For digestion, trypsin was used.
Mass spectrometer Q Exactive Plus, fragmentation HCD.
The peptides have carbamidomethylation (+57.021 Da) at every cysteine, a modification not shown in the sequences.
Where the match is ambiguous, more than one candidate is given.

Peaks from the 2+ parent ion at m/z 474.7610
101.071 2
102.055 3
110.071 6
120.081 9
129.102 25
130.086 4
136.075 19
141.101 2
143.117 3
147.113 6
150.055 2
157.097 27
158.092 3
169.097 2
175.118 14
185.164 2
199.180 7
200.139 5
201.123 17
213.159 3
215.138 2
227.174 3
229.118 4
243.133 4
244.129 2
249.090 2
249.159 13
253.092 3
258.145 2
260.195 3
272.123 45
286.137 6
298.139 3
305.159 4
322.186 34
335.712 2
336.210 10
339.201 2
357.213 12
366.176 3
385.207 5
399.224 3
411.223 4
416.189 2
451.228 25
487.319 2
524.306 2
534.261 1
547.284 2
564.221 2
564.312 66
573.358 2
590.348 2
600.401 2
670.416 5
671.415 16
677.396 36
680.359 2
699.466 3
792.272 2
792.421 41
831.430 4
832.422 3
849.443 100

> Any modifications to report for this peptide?
No.

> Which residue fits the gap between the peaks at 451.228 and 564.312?
The separation is 113.084, consistent with leucine or isoleucine (L/I) at residue mass 113.084.

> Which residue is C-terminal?
Arginine, R.

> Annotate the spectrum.
y1+ 175.118
y2+ 322.186
y3+ 451.228
y4+ 564.312
y5+ 677.396
y5++ 339.201
y6+ 792.421
y7+ 849.443
b2+ 157.097
b3+ 272.123
b4+ 385.207
y1-NH3+ 158.092
y2-NH3+ 305.159
y4-NH3+ 547.284
y7-H2O+ 831.430
y7-NH3+ 832.422
a2+ 129.102
a3+ 244.129
a4+ 357.213
IL-CO internal 199.180
DI-CO internal 201.123
LE-CO internal 215.138
IL internal 227.174
DI internal 229.118
LE internal 243.133
GDI internal 286.137
GDIL internal 399.224
imm E 102.055
imm F 120.081

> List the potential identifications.
VGDILEFR
How sure: 0.99
Alternative assignments: none in contention

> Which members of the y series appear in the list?
y1, y2, y3, y4, y5, y6 and y7.

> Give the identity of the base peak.
The ion y7+ accounts for m/z 849.443: the last 7 residues (GDILEFR), charge 1+.

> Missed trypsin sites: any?
No.

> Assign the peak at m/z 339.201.
m/z 339.201 is assigned as y5++, that is, the last 5 residues (ILEFR), charge 2+.